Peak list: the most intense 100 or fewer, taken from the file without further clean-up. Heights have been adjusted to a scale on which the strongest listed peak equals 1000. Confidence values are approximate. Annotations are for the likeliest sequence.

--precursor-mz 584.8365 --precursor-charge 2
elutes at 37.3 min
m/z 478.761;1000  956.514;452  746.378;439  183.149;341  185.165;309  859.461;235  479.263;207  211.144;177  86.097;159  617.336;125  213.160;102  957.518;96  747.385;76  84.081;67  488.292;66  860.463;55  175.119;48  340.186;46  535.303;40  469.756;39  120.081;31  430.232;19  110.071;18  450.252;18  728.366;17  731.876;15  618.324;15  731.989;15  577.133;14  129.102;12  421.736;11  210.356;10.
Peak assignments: 175.119: y1+ | 488.292: y3+ | 617.336: y4+ | 746.378: y5+ | 859.461: y6+ | 430.232: y6++ | 956.514: y7+ | 478.761: y7++ | 535.303: y8++ | 213.160: b2+ | 728.366: y5-H2O+ | 469.756: y7-H2O++ | 185.165: a2+ | 183.149: LP-CO internal | 211.144: LP internal | 340.186: PLE internal | 86.097: immonium L/I | 479.263: y7++ isotope | 747.385: y5+ isotope | 860.463: y6+ isotope | 957.518: y7+ isotope
Candidate: VLPLEEAK(+114.04)R (0.99)
Elemental formula: C51H89N15O16
Calculated mass: 1167.6612 Da
Backbone bonds with an ion: 7 of 8
Source protein: S-adenosylmethionine-dependent nucleotide dehydratase RSAD2 (Rsad2, Q8CBB9)
Location: 100-108
Species: Mus musculus
Cleavage: one end was not made by the enzyme
Order not shown by the fragments: A7-K8

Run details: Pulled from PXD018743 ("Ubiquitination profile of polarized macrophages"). The origin of the sample is Mus musculus. Conditions of this sample: material: macrophages; treatment: lipopolysaccharide; extract: K-ε-GG ubiquitin remnant peptide enrichment. Proteins were proteolysed with trypsin. Instrument: Q Exactive (fragmentation by HCD).